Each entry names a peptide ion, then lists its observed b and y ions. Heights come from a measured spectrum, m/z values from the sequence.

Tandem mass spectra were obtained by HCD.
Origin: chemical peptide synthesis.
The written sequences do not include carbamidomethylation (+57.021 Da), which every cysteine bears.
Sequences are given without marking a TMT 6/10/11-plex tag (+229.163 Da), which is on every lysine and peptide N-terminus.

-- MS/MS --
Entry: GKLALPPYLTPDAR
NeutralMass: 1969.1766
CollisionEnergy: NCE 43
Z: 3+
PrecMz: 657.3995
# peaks
(1142.620, 1) y10
(1029.536, 11) y9
(941.655, 7) b5
(932.484, 14) y8
(835.431, 7) y7
(828.571, 19) b4
(757.534, 16) b3
(649.915, 4) b8^2+
(644.450, 13) b2
(559.283, 7) y5
(519.857, 10) b6^2+
(515.272, 4) y9^2+
(471.331, 44) b5^2+
(466.745, 2) y8^2+
(458.236, 10) y4
(414.789, 91) b4^2+
(379.270, 35) b3^2+
(361.183, 1) y3
(322.728, 10) b2^2+
(287.192, 2) b1
(246.156, 100) y2
(175.119, 21) y1

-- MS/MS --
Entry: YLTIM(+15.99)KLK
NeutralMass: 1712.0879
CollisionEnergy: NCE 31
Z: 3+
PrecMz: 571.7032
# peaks
(846.618, 15) y3
(720.449, 31) b4
(669.417, 46) b7^2+
(660.938, 100) y7^2+
(612.875, 26) b6^2+
(607.365, 42) b3
(604.396, 46) y6^2+
(553.872, 49) y5^2+
(506.318, 62) b2
(497.330, 32) y4^2+
(489.360, 44) y2
(423.812, 33) y3^2+
(393.234, 85) b1
(376.276, 78) y1

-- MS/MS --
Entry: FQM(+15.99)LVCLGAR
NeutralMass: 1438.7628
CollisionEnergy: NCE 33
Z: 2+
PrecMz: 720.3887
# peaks
(1265.658, 6) b9
(1194.621, 8) b8
(1137.600, 5) b7
(1063.539, 17) y9
(1024.516, 13) b6
(935.480, 8) y8
(864.485, 25) b5
(788.445, 31) y7
(765.417, 22) b4
(675.361, 44) y6
(652.333, 18) b3
(576.292, 37) y5
(505.297, 55) b2
(416.262, 21) y4
(377.239, 100) b1
(303.178, 24) y3
(246.156, 6) y2
(175.119, 95) y1

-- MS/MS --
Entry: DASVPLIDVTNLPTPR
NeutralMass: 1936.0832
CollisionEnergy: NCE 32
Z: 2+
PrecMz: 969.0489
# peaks
(1592.901, 8) y15
(1521.864, 8) y14
(1467.826, 5) b12
(1434.832, 6) y13
(1354.742, 4) b11
(1335.763, 84) y12
(1240.699, 2) b10
(1238.710, 4) y11
(1139.651, 3) b9
(1125.626, 6) y10
(1040.583, 20) b8
(1012.542, 12) y9
(925.556, 8) b7
(897.515, 46) y8
(812.472, 10) b6
(798.447, 5) y7
(699.387, 3) b5
(697.399, 3) y6
(668.385, 2) y12^2+
(602.335, 100) b4
(583.356, 5) y5
(503.266, 68) b3
(470.272, 12) y4
(416.234, 18) b2
(345.197, 24) b1
(272.172, 6) y2
(175.119, 2) y1

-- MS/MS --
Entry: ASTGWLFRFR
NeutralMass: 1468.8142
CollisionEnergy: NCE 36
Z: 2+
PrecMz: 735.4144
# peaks
(1169.621, 32) y9
(1148.641, 19) b8
(1082.589, 15) y8
(992.540, 40) b7
(981.542, 21) y7
(845.472, 74) b6
(732.388, 79) b5
(648.359, 38) b9^2+
(625.357, 11) y4
(574.824, 60) b8^2+
(546.308, 26) b4
(489.287, 23) b3
(478.288, 9) y3
(388.239, 43) b2
(322.187, 49) y2
(301.207, 79) b1
(175.119, 100) y1

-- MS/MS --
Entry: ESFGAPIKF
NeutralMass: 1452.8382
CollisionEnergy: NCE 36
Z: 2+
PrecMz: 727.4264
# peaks
(1095.640, 24) y8
(1008.608, 12) y7
(931.509, 17) b7
(861.540, 26) y6
(818.425, 8) b6
(804.518, 14) y5
(733.481, 100) y4
(721.372, 84) b5
(650.335, 45) b4
(644.887, 38) b8^2+
(636.428, 5) y3
(593.313, 20) b3
(523.344, 35) y2
(446.245, 25) b2
(359.213, 33) b1

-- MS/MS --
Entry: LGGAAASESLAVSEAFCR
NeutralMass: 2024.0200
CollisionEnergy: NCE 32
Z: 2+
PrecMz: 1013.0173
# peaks
(1682.780, 28) y17
(1497.700, 12) y14
(1472.779, 12) b14
(1426.663, 24) y13
(1355.626, 28) y12
(1268.594, 8) y11
(1256.705, 28) b12
(1157.636, 40) b11
(1139.551, 28) y10
(1086.599, 20) b10
(1052.519, 16) y9
(973.515, 24) b9
(939.435, 24) y8
(886.483, 44) b8
(868.398, 16) y7
(769.330, 32) y6
(757.441, 16) b7
(682.298, 8) y5
(670.409, 44) b6
(599.371, 52) b5
(553.255, 64) y4
(528.334, 44) b4
(482.218, 8) y3
(457.297, 24) b3
(400.276, 36) b2
(343.254, 100) b1
(335.150, 8) y2
(175.119, 32) y1

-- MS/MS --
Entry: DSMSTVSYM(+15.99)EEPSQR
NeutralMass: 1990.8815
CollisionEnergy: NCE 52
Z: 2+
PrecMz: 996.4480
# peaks
(937.450, 4) b7
(850.418, 8) b6
(751.349, 27) b5
(745.348, 4) y6
(715.317, 5) y12^2+
(650.302, 44) b4
(616.305, 7) y5
(563.270, 40) b3
(487.262, 69) y4
(432.229, 85) b2
(390.210, 6) y3
(345.197, 100) b1
(303.178, 15) y2
(175.119, 67) y1

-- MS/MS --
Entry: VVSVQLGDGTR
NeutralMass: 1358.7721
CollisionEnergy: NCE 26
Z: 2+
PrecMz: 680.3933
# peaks
(1185.668, 6) b10
(1084.620, 3) b9
(1031.548, 41) y10
(1027.599, 77) b8
(932.480, 21) y9
(912.572, 7) b7
(855.550, 13) b6
(845.448, 6) y8
(746.379, 8) y7
(742.466, 15) b5
(618.321, 3) y6
(614.407, 8) b4
(515.339, 10) b3
(505.237, 4) y5
(428.307, 22) b2
(333.188, 100) y3
(329.239, 31) b1
(175.119, 11) y1

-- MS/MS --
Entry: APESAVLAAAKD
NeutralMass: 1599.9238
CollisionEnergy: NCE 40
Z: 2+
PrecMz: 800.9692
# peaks
(1300.731, 19) y11
(1203.678, 2) y10
(1110.636, 6) b10
(1074.636, 7) y9
(1039.599, 10) b9
(987.604, 4) y8
(968.561, 19) b8
(916.567, 10) y7
(897.524, 22) b7
(817.498, 28) y6
(784.440, 34) b6
(734.450, 3) b11^2+
(704.414, 36) y5
(685.372, 39) b5
(633.377, 34) y4
(614.335, 19) b4
(562.340, 29) y3
(527.303, 18) b3
(491.303, 25) y2
(398.260, 4) b2
(301.207, 100) b1

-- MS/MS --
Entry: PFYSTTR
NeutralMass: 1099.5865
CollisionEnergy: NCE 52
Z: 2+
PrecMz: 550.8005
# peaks
(774.378, 3) y6
(724.387, 8) b4
(637.355, 19) b3
(627.310, 7) y5
(474.291, 66) b2
(464.246, 9) y4
(377.214, 7) y3
(327.223, 4) b1
(276.167, 15) y2
(175.119, 100) y1